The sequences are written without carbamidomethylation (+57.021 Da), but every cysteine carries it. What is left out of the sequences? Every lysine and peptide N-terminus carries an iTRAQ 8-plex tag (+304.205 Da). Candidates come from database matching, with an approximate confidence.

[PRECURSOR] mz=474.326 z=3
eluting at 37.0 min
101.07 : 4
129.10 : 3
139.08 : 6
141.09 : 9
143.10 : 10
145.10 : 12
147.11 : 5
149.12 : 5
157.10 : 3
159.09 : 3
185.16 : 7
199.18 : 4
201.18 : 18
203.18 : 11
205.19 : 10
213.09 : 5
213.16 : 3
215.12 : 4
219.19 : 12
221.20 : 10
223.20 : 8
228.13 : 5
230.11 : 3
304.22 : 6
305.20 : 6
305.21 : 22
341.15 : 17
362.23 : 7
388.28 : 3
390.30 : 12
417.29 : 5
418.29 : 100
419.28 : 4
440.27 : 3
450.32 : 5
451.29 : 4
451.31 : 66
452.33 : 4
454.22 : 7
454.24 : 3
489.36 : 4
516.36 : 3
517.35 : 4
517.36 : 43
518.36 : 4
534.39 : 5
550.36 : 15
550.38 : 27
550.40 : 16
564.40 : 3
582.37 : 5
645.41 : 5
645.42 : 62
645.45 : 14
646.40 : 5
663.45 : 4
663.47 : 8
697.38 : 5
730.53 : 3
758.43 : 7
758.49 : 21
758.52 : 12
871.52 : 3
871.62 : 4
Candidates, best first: {"LVQLLVK": "firm, 99%"}
Mods: only the fixed ones; Chemical formula: C53[13C]14H121N15[15N]2O15; Explained intensity: 52%; Protein's organism: Felis catus; Stretches of unproven order: none
Peak annotations: 451.31 (y1), 550.38 (y2), 663.47 (y3), 418.29 (b1), 517.36 (b2), 645.42 (b3), 758.49 (b4), 390.30 (a1), 489.36 (a2), 228.13 (internal VQ), 101.07 (Imm-Q), 305.21 (whole tag)

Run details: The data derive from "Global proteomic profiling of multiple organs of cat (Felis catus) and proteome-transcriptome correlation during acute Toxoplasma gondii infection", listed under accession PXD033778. The sample comes from Felis catus. Conditions of this sample: time: 7 days post-infection. The digestion used trypsin. The mass spectrometer used for acquisition was TripleTOF 5600.